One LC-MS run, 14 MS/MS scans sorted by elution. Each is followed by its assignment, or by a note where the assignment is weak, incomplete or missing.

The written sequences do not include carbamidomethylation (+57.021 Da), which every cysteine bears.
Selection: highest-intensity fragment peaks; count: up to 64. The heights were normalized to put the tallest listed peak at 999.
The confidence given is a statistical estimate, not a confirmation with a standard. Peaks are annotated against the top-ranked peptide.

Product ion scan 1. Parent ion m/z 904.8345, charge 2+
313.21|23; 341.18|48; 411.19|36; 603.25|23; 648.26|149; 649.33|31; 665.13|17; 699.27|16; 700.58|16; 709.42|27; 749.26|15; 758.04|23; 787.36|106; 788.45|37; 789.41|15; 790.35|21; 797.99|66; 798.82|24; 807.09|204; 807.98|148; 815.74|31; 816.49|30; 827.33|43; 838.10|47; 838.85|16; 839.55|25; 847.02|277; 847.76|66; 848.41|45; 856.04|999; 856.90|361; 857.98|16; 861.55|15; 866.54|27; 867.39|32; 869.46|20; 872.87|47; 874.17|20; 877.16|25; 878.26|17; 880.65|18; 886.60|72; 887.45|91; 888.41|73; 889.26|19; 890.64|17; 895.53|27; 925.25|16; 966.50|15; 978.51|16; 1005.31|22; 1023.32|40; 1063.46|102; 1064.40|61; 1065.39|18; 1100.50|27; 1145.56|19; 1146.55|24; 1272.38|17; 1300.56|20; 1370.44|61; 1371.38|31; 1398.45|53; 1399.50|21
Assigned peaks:
- 856.04: prec-H3PO4 2+
- 648.26: b6-H3PO4
- 1063.46: y11
- 1064.40: y11 M+1
- 1370.44: b14-H3PO4
- 1398.45: y14
- 341.18: y3
- 411.19: b3
- 1371.38: b14-H3PO4 M+1
- 649.33: b6-H3PO4 M+1
- 709.42: y7
- 1100.50: b10
- 877.16: y9-H2O
- 313.21: b3-H3PO4
- 1399.50: y14 M+1
- 1300.56: y14-H3PO4
Match: SRS[Phospho]PGT[Phospho]PAGEGSGS[Phospho]PPK
Reliability: 65%
Other contenders: S[Phospho]RSPGT[Phospho]PAGEGSGS[Phospho]PPK [15%]; SRS[Phospho]PGT[Phospho]PAGEGS[Phospho]GSPPK [10%]

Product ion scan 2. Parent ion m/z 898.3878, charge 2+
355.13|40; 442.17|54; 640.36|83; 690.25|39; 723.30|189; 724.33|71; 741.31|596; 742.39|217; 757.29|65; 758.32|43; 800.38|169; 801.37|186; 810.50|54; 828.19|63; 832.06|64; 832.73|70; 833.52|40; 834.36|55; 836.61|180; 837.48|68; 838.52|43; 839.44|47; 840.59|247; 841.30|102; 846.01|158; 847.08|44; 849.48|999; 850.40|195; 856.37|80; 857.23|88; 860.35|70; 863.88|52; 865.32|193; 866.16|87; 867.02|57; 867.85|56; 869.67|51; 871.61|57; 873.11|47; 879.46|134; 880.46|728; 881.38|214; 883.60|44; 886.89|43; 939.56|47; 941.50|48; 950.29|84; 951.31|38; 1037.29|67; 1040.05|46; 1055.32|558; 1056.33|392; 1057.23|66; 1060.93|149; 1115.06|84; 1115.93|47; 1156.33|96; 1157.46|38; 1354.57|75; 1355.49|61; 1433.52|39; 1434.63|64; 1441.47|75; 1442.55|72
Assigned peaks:
- 849.48: prec-H3PO4 2+
- 741.31: b8
- 1055.32: y10
- 1056.33: y10 M+1
- 742.39: b8 M+1
- 723.30: b8-H2O
- 1156.33: y11
- 857.23: y8
- 640.36: b7
- 1354.57: y13
- 1441.47: y14
- 860.35: y9-H3PO4
- 1037.29: y10-H2O
- 1355.49: y13 M+1
- 442.17: b5
- 939.56: b10
- 355.13: b4
- 1433.52: b14
- 690.25: y7
- 1157.46: y11 M+1
Match: PASVSPTTPTS[Phospho]PTEGEAS
Reliability: 95%

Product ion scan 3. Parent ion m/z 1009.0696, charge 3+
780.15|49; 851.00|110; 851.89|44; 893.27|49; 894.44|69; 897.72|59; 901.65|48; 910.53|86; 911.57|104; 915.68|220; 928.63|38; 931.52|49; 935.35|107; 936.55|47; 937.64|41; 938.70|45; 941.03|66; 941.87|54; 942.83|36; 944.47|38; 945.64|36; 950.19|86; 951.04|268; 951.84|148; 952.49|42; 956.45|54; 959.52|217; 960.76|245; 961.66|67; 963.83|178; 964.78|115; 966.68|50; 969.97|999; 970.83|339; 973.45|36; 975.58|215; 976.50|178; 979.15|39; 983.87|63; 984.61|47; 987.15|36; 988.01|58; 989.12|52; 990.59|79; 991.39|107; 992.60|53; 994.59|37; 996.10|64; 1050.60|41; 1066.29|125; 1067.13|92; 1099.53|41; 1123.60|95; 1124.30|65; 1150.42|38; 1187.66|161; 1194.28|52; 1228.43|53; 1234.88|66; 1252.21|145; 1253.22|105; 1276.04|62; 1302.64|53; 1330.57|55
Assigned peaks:
- 951.04: b17 2+
- 915.68: b16 2+
- 1187.66: b21 2+
- 1252.21: b22 2+
- 1066.29: b19 2+
- 851.00: b15 2+
- 1123.60: b20 2+ or y9
- 1194.28: y10
- 893.27: y7
Match: SEEKPETVEEEDRAAEATEDQETS[Phospho]M[Oxidation]S at M+2
Reliability: 35%
Other contenders: SEEKPETVEEEDRAAEATEDQETSM[Oxidation]S[Phospho] at M+2 [30%]; SEEKPETVEEEDRAAEATEDQET[Phospho]SM[Oxidation]S at M+2 [5%]

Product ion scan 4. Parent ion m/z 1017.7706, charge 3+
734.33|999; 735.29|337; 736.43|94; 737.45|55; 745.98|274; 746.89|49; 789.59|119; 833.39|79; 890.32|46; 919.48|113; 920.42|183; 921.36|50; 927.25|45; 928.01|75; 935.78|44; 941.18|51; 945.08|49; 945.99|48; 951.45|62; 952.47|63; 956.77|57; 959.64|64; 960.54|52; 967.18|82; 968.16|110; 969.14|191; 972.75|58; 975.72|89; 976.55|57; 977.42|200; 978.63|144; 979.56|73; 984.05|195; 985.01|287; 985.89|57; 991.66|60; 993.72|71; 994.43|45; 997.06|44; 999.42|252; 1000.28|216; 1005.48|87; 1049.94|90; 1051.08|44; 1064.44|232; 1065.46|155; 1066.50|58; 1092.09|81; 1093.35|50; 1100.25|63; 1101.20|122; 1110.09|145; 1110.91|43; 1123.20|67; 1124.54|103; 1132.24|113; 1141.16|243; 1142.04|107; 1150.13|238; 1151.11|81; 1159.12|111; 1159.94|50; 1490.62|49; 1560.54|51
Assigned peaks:
- 734.33: y8
- 735.29: y8 M+1
- 745.98: y16 2+
- 1150.13: b22-H2O 2+
- 1064.44: y12
- 977.42: y11
- 920.42: y10
- 1065.46: y12 M+1
- 789.59: y17 2+
- 1159.12: b22 2+
- 833.39: y9
- 991.66: y21 2+
- 1560.54: b14
- 941.18: y20 2+
- 921.36: y10 M+1
- 945.08: b18-H3PO4 2+
- 1490.62: y16
- 890.32: y19 2+
Match: EDKS[Phospho]PSEESTTTTSPESISGSVPSSGSSGR at M+1
Reliability: 60%
Other contenders: EDKSPS[Phospho]EESTTTTSPESISGSVPSSGSSGR at M+1 [15%]; EDKSPSEES[Phospho]TTTTSPESISGSVPSSGSSGR at M+1 [10%]

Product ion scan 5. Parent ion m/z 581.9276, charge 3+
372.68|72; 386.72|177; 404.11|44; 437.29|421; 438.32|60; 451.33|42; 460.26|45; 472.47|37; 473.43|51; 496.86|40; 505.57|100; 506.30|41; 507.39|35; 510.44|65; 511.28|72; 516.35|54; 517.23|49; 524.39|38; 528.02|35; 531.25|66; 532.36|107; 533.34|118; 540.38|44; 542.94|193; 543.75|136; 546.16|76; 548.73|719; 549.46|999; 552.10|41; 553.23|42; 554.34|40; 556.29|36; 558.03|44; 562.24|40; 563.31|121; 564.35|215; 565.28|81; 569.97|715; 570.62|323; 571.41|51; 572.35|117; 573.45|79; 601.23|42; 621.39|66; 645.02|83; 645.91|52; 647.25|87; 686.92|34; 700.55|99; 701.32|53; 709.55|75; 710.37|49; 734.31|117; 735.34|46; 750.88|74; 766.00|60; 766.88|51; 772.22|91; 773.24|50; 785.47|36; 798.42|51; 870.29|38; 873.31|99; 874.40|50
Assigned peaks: no ion series assigned
Match: no peptide assigned

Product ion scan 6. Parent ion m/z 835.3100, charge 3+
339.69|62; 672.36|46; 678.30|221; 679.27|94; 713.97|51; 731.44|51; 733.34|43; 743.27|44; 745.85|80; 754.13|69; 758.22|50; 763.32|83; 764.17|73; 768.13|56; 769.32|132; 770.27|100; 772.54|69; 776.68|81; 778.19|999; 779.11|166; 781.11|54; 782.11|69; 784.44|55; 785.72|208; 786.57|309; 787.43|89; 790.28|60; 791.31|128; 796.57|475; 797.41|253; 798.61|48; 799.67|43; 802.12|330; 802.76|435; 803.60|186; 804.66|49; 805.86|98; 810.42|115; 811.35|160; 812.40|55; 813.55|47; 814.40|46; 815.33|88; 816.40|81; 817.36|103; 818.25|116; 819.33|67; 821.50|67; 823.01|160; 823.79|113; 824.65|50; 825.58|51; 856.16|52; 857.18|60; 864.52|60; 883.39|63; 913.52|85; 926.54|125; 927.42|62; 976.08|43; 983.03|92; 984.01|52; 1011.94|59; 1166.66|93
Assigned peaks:
- 778.19: b8-H3PO4
- 802.76: prec-H3PO4 3+
- 678.30: y5
- 779.11: b8-H3PO4 M+1
- 791.31: y6
- 679.27: y5 M+1
- 913.52: b17 2+
- 339.69: y5 2+
- 864.52: b17-H3PO4 2+
- 743.27: b15-H3PO4 2+
Match: S[Phospho]NSSYLGSDEM[Oxidation]GSGDELPCDMR at M+1
Reliability: 15%
Other contenders: SNSSYLGS[Phospho]DEM[Oxidation]GSGDELPCDMR at M+1 [10%]; SNSS[Phospho]YLGSDEM[Oxidation]GSGDELPCDMR at M+1 [10%]; SNS[Phospho]SYLGSDEM[Oxidation]GSGDELPCDMR at M+1 [5%]

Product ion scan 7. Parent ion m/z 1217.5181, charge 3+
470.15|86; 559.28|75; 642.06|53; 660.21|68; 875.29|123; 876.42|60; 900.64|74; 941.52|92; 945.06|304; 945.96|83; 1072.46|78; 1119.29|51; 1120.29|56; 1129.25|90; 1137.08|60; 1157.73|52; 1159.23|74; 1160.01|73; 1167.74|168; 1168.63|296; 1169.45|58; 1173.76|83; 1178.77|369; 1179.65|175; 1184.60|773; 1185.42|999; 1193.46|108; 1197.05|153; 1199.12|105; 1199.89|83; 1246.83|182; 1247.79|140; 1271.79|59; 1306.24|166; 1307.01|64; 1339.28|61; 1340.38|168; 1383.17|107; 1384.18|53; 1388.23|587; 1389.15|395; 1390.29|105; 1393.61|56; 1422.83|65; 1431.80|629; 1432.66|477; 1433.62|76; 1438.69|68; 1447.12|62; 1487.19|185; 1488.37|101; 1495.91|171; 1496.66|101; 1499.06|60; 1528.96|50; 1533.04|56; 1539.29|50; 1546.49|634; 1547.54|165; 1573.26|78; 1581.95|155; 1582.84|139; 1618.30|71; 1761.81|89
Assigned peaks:
- 1184.60: prec-H3PO4 3+
- 1431.80: b32 2+
- 1178.77: y28-H3PO4 2+
- 945.06: b20 2+
- 1306.24: b30-H3PO4 2+
- 1383.17: b32-H3PO4 2+
- 941.52: y10
- 1129.25: b24 2+
- 1761.81: y20
- 1072.46: b23 2+
- 1137.08: b26-H3PO4 2+
- 1393.61: y16
- 1157.73: b25 2+
Match: AESSAATQS[Phospho]PSVSSSSSGAEPSALGGGGGS[Phospho]PGACPALGAK at M+1
Reliability: 25%
Other contenders: AESS[Phospho]AATQSPSVSSSSSGAEPSALGGGGGS[Phospho]PGACPALGAK at M+1 [5%]; AESSAAT[Phospho]QSPSVSSSSSGAEPSALGGGGGS[Phospho]PGACPALGAK at M+1 [5%]; AES[Phospho]SAATQSPSVSSSSSGAEPSALGGGGGS[Phospho]PGACPALGAK at M+1 [5%]

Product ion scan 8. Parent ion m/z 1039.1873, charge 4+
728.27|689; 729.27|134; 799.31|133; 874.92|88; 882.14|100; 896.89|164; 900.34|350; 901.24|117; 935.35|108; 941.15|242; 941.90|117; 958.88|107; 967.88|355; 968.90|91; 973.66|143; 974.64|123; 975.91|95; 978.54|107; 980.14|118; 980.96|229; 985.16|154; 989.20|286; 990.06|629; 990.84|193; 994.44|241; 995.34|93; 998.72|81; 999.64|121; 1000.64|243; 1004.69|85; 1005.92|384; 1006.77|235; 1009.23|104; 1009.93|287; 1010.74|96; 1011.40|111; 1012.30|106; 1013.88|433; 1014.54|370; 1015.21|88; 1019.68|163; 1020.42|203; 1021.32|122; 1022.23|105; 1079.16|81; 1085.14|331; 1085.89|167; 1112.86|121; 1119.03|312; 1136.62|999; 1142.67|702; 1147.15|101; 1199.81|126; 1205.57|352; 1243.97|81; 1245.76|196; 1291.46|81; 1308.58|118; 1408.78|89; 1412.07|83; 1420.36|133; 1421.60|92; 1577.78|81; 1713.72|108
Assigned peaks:
- 728.27: y6
- 1014.54: prec-H3PO4 4+
- 900.34: y8
- 980.96: b20-H3PO4 2+
- 729.27: y6 M+1
- 1420.36: b27 2+
- 999.64: y9
- 901.24: y8 M+1
- 1577.78: b30 2+ or y30 2+
Match: ES[Phospho]PPQPPADDGAEEPGSETSDAKST[Phospho]PTAEDVTAPLVDER at M+1
Reliability: 20%
Other contenders: ES[Phospho]PPQPPADDGAEEPGSETSDAKS[Phospho]TPTAEDVTAPLVDER at M+1 [10%]; ESPPQPPADDGAEEPGS[Phospho]ETSDAKST[Phospho]PTAEDVTAPLVDER at M+1 [5%]; ES[Phospho]PPQPPADDGAEEPGSETSDAKSTPT[Phospho]AEDVTAPLVDER at M+1 [5%]

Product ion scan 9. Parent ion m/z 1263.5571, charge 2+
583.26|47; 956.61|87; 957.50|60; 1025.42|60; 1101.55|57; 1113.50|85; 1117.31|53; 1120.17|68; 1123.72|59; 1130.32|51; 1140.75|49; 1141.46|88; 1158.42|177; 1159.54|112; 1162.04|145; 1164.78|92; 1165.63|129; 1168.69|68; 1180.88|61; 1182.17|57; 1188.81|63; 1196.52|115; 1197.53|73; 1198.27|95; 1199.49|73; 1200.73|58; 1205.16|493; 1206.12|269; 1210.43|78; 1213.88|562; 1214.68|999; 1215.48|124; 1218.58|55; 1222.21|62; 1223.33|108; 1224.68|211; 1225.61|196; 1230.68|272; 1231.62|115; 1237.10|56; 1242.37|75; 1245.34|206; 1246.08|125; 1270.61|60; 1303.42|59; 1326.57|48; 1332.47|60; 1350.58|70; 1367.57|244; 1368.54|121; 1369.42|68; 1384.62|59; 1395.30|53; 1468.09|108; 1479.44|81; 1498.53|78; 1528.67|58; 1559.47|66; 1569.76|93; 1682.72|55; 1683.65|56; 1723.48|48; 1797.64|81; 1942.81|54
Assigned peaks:
- 1213.88: prec-H3PO4 2+
- 1367.57: y13
- 1158.42: b12
- 1368.54: y13 M+1
- 1159.54: b12 M+1
- 1569.76: y15
- 1141.46: b12-NH3
- 956.61: b10
- 1797.64: y17
- 1350.58: y13-NH3
- 1270.61: y12
- 1025.42: b11-H2O
- 957.50: b10 M+1
- 1384.62: y14-H3PO4
- 1101.55: y11-H3PO4
- 1683.65: y16 M+1
- 1682.72: y16
- 1942.81: b20
- 1140.75: b12-H2O
- 1326.57: b14
- 583.26: y5
Match: GSAGNEVIDLSDPASNSTNLS[Phospho]PDGK at M+1
Reliability: 90%

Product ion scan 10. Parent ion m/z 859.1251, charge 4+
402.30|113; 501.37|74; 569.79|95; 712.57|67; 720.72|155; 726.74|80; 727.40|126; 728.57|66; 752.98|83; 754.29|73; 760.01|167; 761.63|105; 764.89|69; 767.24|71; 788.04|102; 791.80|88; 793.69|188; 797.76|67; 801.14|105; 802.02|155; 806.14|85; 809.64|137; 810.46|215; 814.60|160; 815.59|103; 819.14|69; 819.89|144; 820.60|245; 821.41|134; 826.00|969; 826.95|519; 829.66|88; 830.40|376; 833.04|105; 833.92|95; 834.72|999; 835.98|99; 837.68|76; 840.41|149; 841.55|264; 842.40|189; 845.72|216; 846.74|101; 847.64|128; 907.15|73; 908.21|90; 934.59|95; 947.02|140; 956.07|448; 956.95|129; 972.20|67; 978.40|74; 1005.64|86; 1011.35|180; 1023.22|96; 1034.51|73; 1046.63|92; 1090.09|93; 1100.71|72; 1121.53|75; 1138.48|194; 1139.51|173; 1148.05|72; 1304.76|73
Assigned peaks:
- 834.72: prec-H3PO4 4+
- 956.07: b18 2+
- 810.46: y7-H3PO4
- 1138.48: y9
- 802.02: b16-H3PO4 2+
- 947.02: b18-H2O 2+
- 727.40: y6
- 402.30: y3
- 1023.22: y8
- 569.79: y9 2+
- 908.21: y7
- 1121.53: y9-NH3
- 501.37: y4
- 754.29: b7
- 1304.76: b25-H3PO4 2+
- 907.15: b18-H3PO4 2+
- 1148.05: b22 2+
- 764.89: b14 2+
- 728.57: y6 M+1
Match: LDGETAS[Phospho]DSESRAETAPLPTSVDDT[Phospho]PEVLNR at M+1
Reliability: 30%
Other contenders: LDGET[Phospho]ASDSESRAETAPLPTSVDDT[Phospho]PEVLNR at M+1 [25%]; LDGETASDSES[Phospho]RAETAPLPTSVDDT[Phospho]PEVLNR at M+1 [20%]; LDGETASDS[Phospho]ESRAETAPLPTSVDDT[Phospho]PEVLNR at M+1 [10%]

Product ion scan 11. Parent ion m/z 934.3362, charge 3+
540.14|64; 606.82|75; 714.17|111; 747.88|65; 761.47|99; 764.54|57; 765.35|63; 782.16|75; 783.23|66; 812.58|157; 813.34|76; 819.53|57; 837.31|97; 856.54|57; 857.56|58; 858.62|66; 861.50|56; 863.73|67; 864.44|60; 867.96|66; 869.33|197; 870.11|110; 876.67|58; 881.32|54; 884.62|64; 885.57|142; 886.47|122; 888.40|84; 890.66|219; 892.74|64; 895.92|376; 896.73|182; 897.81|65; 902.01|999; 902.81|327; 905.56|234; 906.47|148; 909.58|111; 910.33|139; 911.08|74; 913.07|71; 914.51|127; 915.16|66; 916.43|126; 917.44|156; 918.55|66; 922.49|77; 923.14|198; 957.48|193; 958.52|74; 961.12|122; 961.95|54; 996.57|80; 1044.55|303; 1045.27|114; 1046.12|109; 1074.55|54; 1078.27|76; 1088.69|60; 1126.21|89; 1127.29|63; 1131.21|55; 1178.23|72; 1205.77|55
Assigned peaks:
- 902.01: prec-H3PO4 3+
- 1044.55: y17 2+
- 869.33: y14 2+
- 812.58: y13 2+
- 961.12: y16 2+
- 714.17: b6
- 1126.21: y18 2+
- 888.40: y8-H3PO4
- 747.88: y12 2+
- 540.14: y4
- 765.35: y6-NH3
- 881.32: b7
Match: SSCSEYS[Phospho]PSIES[Phospho]DPEGFEIS[Phospho]PEK
Reliability: 70%
Other contenders: SSCSEYS[Phospho]PS[Phospho]IESDPEGFEIS[Phospho]PEK [10%]

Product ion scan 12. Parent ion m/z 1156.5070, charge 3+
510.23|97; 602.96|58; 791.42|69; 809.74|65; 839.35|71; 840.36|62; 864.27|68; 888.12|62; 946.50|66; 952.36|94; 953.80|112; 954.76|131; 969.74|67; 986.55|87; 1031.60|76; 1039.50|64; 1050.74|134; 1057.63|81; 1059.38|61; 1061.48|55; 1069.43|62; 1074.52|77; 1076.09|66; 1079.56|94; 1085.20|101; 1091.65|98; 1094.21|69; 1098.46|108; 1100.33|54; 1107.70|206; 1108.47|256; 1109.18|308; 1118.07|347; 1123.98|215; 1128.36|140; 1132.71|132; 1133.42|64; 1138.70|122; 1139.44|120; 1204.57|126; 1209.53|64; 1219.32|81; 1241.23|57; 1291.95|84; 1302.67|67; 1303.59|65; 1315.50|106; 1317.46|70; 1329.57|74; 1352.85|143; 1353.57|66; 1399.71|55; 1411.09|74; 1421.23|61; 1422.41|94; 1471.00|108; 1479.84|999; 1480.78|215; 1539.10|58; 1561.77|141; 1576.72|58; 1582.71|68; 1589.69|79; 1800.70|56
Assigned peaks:
- 1123.98: prec-H3PO4 3+
- 1352.85: y24 2+ or y25-H3PO4 2+
- 1128.36: b11
- 953.80: y17 2+
- 510.23: b5
- 952.36: y8
- 1031.60: b10
- 839.35: y7
- 791.42: y14 2+
- 864.27: b9
- 969.74: y18-H3PO4 2+
- 1076.09: y19 2+
- 1069.43: y10-H3PO4
Match: DLPAIPGVTS[Phospho]PTSDEPPMQASQSQLPSS[Phospho]PEDK at M+1
Reliability: 25%
Other contenders: DLPAIPGVTS[Phospho]PTSDEPPMQ[Deamidated]ASQSQLPS[Phospho]SPEDK [20%]; DLPAIPGVTS[Phospho]PTSDEPPMQASQ[Deamidated]SQLPS[Phospho]SPEDK [20%]; DLPAIPGVTS[Phospho]PTSDEPPMQASQSQ[Deamidated]LPS[Phospho]SPEDK [10%]

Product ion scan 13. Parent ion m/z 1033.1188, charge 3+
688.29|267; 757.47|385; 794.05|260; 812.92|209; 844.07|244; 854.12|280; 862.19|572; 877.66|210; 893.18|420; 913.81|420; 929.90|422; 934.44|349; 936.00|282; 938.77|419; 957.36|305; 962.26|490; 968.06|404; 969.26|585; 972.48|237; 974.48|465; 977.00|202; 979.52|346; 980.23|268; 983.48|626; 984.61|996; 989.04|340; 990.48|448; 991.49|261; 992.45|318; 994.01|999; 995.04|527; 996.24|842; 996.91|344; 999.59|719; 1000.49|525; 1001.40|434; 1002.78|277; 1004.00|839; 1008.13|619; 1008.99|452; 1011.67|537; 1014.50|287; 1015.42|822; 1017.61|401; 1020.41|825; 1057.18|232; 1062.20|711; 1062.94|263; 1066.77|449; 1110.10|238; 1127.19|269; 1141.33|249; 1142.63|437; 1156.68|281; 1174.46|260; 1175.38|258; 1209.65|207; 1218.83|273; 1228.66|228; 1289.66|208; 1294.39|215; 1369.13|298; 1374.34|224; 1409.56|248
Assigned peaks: no ion series assigned
Match: unassigned

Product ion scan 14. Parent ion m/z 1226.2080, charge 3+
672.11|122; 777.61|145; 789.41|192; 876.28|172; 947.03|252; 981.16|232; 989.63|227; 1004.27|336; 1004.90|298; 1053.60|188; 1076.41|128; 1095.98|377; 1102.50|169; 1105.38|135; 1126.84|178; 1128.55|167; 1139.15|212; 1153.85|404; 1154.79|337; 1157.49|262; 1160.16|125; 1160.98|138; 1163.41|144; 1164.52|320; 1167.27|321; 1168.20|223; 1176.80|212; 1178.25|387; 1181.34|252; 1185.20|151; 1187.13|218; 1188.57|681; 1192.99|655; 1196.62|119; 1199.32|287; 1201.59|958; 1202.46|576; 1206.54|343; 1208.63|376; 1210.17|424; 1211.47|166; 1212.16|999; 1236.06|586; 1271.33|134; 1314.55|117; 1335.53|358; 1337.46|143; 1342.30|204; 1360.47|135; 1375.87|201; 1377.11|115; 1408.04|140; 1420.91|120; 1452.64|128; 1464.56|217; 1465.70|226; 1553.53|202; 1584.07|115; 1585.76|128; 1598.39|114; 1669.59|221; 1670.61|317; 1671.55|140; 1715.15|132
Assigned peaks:
- 1192.99: prec-H3PO4 3+
- 1335.53: y12
- 1004.27: y18 2+
- 1167.27: y21 2+
- 947.03: y17 2+
- 1465.70: y13 M+1
- 1669.59: b14
- 1464.56: y13
- 1553.53: b13-NH3
- 789.41: y14 2+
- 1053.60: y19 2+
- 1408.04: y25 2+
- 1715.15: b30 2+
Match: ELEQM[Oxidation]DVS[Phospho]SEVNIVNPFALEPTTLDNEDSDTK at M+1
Reliability: 45%
Other contenders: ELEQM[Oxidation]DVSS[Phospho]EVNIVNPFALEPTTLDNEDSDTK at M+1 [35%]; ELEQM[Oxidation]DVS[Phospho]SEVN[Deamidated]IVNPFALEPTTLDNEDSDTK [5%]

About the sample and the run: The sample originates from Mus musculus. Digestion of the proteins employed trypsin. Acquired on LTQ Orbitrap Elite with CID. Fragment masses are of low resolution, good to about 0.5 m/z.